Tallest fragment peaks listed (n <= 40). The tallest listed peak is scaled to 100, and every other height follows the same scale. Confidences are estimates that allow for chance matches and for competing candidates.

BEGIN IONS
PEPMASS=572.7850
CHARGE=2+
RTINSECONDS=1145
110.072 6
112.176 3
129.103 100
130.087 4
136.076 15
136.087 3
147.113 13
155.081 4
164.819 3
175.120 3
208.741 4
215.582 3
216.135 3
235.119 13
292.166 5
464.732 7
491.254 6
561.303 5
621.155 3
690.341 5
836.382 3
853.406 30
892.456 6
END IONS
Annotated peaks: 129.103 = y1-H2O; 130.087 = y1-NH3; 136.076 = imm(Y); 147.113 = y1; 292.166 = b2; 491.254 = y8^2; 561.303 = y5; 690.341 = y6; 836.382 = y7-NH3; 853.406 = y7
Best candidate: YKYEDKNGK
Certainty: 99%
Runners-up: none
Mods: none; Precursor mass error: -0.5 ppm; Intensity explained: 76%; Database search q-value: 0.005; Protein: Aldo-keto reductase family 7 member A3 (AKR7A3, O95154); Organism: Homo sapiens

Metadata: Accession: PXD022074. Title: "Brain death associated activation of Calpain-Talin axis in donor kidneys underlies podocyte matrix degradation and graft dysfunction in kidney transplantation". The sample derives from Homo sapiens. Sample conditions: run type: fraction series; material: kidney cortex biopsy, pooled; fraction: gel slice 16. For digestion, trypsin was used. The data come from Q Exactive HF.